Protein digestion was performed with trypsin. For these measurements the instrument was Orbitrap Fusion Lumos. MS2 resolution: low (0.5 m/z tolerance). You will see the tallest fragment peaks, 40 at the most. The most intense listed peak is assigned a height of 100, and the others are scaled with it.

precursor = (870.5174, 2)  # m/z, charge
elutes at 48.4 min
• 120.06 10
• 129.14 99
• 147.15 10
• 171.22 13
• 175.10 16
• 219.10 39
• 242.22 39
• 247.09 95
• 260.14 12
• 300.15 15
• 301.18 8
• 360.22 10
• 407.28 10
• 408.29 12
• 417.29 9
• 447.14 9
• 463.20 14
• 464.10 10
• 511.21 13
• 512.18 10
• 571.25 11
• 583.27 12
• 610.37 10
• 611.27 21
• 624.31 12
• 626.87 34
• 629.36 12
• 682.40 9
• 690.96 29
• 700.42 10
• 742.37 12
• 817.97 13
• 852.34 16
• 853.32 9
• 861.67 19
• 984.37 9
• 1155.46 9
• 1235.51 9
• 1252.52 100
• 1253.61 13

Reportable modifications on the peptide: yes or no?
Yes. Reportable: carbamidomethylation on K9.

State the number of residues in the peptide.
It has 15 residues.

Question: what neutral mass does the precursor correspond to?
Take the m/z, subtract 1.00728, multiply what remains by 2, and you get 1739.020 Da.

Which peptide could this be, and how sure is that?
VFIKPGNGK[Carbamidomethyl]IVINQR
P(correct): 0.85

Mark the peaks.
y11 = 1252.52; b2 = 247.09; a2 = 219.10; y11^2 = 626.87; y12^2 = 690.96; y5-H2O = 611.27; precursor-H2O^2 = 861.67; y1 = 175.10; y11 iso1 = 1253.61; y6 = 742.37; y5 = 629.36; b6-H2O = 624.31; immonium F = 120.06; b3 = 360.22; b8^2 = 407.28; y3 = 417.29

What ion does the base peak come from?
The ion y11 gives the peak at m/z 1252.52; it corresponds to the last 11 residues (PGNGKIVINQR), charge 1+.

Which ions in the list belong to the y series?
y1, y3, y5, y6, y11 and y12.

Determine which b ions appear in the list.
b2, b3 and b8.

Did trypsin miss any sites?
No.